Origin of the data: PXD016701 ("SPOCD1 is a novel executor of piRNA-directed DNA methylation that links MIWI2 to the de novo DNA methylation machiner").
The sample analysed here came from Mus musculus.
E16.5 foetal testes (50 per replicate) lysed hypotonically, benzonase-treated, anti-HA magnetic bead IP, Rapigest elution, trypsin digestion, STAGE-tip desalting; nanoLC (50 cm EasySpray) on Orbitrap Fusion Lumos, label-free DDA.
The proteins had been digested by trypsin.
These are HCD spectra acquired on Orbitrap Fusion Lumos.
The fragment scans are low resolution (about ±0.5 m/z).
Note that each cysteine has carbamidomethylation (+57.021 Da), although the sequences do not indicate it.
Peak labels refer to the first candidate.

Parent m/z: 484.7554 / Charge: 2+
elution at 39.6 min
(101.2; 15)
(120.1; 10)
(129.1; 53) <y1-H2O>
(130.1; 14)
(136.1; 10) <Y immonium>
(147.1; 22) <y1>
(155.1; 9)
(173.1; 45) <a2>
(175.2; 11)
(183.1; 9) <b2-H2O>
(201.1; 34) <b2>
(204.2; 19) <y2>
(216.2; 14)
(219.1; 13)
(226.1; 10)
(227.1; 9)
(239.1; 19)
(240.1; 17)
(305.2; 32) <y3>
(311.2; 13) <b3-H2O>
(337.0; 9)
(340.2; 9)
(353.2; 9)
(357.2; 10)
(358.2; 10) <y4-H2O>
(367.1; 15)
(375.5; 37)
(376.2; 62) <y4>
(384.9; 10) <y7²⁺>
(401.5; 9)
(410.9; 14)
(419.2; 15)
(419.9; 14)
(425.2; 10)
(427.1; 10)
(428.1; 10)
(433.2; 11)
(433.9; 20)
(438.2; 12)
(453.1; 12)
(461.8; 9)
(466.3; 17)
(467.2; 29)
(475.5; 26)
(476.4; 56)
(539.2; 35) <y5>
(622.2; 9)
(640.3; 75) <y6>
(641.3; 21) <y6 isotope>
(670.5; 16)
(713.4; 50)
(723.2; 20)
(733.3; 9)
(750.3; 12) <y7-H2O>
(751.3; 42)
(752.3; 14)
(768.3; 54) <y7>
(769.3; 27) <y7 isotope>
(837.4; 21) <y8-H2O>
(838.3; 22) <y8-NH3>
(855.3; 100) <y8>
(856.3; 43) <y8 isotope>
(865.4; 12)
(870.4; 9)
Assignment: LSQTYATGK
Probability correct: 99%
Error: -1.3 ppm
Explained intensity: 52%
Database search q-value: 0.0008
Source protein: Homeobox protein Hox-D10 (Hoxd10, P28359)
Protein positions: 154-162
Protein's organism: Mus musculus